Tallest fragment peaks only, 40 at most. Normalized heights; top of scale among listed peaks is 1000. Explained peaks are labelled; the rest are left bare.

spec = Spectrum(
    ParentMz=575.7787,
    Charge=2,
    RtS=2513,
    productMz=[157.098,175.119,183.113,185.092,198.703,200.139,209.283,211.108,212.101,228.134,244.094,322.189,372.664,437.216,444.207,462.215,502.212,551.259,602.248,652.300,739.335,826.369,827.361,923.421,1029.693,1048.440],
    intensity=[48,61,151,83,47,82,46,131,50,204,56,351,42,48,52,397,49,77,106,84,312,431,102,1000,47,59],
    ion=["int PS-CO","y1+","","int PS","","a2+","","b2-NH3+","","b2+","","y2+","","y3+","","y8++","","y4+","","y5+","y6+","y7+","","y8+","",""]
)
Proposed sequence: INPSSTNDFR
P(correct): 99%
Modifications: none | Backbone bonds with an ion: 8 of 9 | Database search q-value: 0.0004 | Protein: Uncharacterized protein (BV898_16175, A0A9X6NCR4) | Location: 277-286 | Order not fixed by the main ion series: I1-N2

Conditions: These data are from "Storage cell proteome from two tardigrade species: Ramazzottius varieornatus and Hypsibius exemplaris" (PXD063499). Organisms in this study: Ramazzottius varieornatus and Hypsibius exemplaris. Sample conditions: material: storage cells; treatment: starved 48 h. Protease used: trypsin. The measurements used Orbitrap Exploris 480 as the mass spectrometer and HCD for fragmentation.